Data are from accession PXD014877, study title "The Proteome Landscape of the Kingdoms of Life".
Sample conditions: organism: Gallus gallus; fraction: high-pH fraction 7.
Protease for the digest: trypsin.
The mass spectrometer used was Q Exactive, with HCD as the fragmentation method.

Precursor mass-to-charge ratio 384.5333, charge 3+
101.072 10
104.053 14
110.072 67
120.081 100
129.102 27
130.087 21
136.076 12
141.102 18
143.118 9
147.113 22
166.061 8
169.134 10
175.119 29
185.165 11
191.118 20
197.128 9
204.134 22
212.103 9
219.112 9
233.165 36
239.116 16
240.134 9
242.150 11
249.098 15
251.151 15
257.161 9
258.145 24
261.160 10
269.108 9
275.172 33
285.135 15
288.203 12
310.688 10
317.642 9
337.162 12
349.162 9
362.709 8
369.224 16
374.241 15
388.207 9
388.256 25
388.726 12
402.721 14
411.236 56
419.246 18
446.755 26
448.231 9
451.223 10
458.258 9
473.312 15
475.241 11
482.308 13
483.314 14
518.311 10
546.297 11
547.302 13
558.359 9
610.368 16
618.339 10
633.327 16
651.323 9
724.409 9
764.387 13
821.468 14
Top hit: IHHMDVMLR
Probability correct: 99%
Other possibilities: none
Modifications: none
Molecular formula: C49H82N16O12S2
Calculated monoisotopic mass: 1150.5740 Da
Intensity explained: 19%
Protein match: Tetratricopeptide repeat, ankyrin repeat and coiled-coil containing 1 (TANC1, A0A8V0YFN4)
Location: 56-64
Order not shown by the fragments: I1-H2, M4-D5
Identified fragments:
104.053,Imm-M
110.072,Imm-H
175.119,y1
251.151,b2
288.203,y2
317.642,b5++
388.207,b3
419.246,y3
451.223,y7++
518.311,y4
764.387,y6